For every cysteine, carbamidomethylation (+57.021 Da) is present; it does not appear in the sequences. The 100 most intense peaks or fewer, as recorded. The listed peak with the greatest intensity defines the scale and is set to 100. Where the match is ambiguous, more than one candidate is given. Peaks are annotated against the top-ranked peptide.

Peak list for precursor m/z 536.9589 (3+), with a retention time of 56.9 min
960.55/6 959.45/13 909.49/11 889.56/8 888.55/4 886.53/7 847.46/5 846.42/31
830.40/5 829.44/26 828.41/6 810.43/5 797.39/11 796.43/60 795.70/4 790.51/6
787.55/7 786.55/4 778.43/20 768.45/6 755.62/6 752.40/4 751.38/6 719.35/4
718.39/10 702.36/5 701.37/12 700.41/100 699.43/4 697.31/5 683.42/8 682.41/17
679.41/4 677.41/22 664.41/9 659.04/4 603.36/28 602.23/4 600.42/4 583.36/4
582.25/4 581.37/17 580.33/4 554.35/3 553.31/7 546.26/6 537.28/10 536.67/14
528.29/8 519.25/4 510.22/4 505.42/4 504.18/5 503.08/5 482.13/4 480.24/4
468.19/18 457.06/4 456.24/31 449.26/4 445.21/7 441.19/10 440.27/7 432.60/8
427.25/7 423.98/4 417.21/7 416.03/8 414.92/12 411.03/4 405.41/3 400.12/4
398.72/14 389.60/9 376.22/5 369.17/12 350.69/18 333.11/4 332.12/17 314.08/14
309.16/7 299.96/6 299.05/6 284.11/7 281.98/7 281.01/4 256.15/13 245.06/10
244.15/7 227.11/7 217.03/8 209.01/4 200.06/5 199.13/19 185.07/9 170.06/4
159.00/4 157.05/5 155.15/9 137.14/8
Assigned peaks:
y1: 155.15
y2: 256.15
y3: 369.17
y3²⁺: 185.07
y4: 456.24
y5: 603.36
y6: 700.41
y6²⁺: 350.69
b4: 468.19
b5: 581.37
b7: 796.43
b8: 909.49
b12²⁺: 677.41
y1-H2O: 137.14
b6-H2O: 664.41
b6 or y6-H2O: 682.41
y4 isotope: 457.06
b5 isotope: 582.25
y6 isotope: 701.37
b7 isotope: 797.39
Sequences that fit:
#1 VCAHITNIPFSITK(+8) 99%
Elemental formula: C66[13C]6H117N17[15N]2O20S
Precursor error: -2.3 ppm
Backbone bonds with an ion: 9 of 13
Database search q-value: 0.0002
From protein: RNA-binding protein 12 (RBM12, Q9NTZ6)
Precursor neutral mass: 1607.855 Da

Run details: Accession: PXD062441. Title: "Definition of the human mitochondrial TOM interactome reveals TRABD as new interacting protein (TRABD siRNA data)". Organism(s): Homo sapiens. Sample details: strain: HEK293 Flp-In T-REx; material: whole cell lysate; medium: SILAC DMEM high glucose with 10% dialyzed FBS; time: 72 h after siRNA transfection; silac mix: TRABD siRNA versus non-targeting siRNA. Cleaved with trypsin. Spectra from Orbitrap Ascend, fragmentation method HCD. Fragment masses are of low resolution, good to about 0.5 m/z.